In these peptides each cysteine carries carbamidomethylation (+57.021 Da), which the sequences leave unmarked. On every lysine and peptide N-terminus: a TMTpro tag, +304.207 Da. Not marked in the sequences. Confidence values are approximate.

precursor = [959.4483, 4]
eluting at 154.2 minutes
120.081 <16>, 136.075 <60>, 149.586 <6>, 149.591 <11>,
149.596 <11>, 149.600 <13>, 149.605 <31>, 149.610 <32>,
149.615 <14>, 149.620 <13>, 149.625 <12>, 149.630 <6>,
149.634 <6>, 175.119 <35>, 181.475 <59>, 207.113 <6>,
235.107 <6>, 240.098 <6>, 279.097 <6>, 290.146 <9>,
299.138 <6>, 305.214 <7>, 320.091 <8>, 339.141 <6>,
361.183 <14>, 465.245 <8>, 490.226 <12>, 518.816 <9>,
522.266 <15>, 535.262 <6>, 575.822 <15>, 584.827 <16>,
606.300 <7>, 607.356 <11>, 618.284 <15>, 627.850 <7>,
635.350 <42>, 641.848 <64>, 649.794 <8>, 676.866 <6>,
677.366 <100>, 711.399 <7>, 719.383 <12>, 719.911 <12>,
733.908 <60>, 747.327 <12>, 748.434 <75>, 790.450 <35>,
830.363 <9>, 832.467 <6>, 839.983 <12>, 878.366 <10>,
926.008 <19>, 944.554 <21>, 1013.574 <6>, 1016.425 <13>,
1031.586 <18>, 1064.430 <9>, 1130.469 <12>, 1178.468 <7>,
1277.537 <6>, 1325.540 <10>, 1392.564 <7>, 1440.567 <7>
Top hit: CGLLPVSHNALLVGDM[Oxidation]AYYDFNGEMEQEADR (0.99)
Elemental formula: C159[13C]7H253N41[15N]2O55S3; Calculated mass: 3833.7660 Da; Precursor mass error: -0.5 ppm; Share of listed intensity explained: 70%; Bonds covered: 24 of 30; Source protein: Beta-adducin (Add2, Q9QYB8); Protein positions: 241-271; Precursor neutral mass: 3833.764 Da; Order taken from the database: P5-V6, G14-D15, M16-Y19, G23-E24
Fragment annotation: 175.119 -> y1; 290.146 -> y2; 361.183 -> y3; 490.226 -> y4; 618.284 -> y5; 747.327 -> y6; 878.366 -> y7; 1064.430 -> y9; 1178.468 -> y10; 1325.540 -> y11; 1440.567 -> y12; 465.245 -> b1; 522.266 -> b2; 635.350 -> b3; 748.434 -> b4; 944.554 -> b6; 1031.586 -> b7; 584.827 -> b8(2+); 641.848 -> b9(2+); 677.366 -> b10(2+); 733.908 -> b11(2+); 790.450 -> b12(2+); 839.983 -> b13(2+); 926.008 -> b15(2+); 1013.574 -> b7-18; 575.822 -> b8-18(2+); 607.356 -> a3; 207.113 -> internal-AY-28; 235.107 -> internal-AY; 279.097 -> internal-YD; 320.091 -> internal-GDM[Oxidation]; 339.141 -> internal-SHN; 535.262 -> internal-PVSHN; 606.300 -> internal-PVSHNA; 120.081 -> imm F; 136.075 -> imm Y; 305.214 -> tag ion

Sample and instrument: The study covers Homo sapiens and Mus musculus. Proteins were subjected to digestion with trypsin. Fragment spectra were generated by HCD and measured on Orbitrap Eclipse.